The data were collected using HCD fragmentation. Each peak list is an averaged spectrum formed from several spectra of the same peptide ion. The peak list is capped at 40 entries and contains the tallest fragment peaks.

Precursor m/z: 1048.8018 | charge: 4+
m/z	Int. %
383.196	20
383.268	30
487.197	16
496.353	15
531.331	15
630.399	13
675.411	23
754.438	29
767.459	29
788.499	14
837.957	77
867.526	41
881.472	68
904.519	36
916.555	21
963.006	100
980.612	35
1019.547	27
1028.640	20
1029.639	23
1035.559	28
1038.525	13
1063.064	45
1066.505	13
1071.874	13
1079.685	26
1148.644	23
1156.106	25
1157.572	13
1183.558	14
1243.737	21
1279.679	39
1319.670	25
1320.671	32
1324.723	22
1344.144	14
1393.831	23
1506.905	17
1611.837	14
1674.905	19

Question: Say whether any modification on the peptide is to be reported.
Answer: No reportable modification.

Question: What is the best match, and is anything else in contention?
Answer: GLVLIEELLVKEGIMDEGESLYSPANIMLMHHVTAALR
Estimated confidence: 0.99
Also possible: none close

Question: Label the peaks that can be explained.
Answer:
383.27	b4
496.35	b5
531.33	y5
630.40	y6
754.44	b7
767.46	y7
837.96	y15^2
867.53	b8
881.47	y16^2
904.52	y8
963.01	y17^2
980.61	b9
1019.55	y18^2
1035.56	y9
1038.53	y28^3
1063.06	y19^2
1079.69	b10
1148.64	y10
1156.11	y21^2
1279.68	y11
1393.83	b13
1674.91	y15

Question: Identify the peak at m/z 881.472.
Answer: The identity of the m/z 881.472 peak is y16^2: the last 16 residues (SPANIMLMHHVTAALR), charge 2+.

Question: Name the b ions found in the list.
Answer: b4, b5, b7, b8, b9, b10 and b13.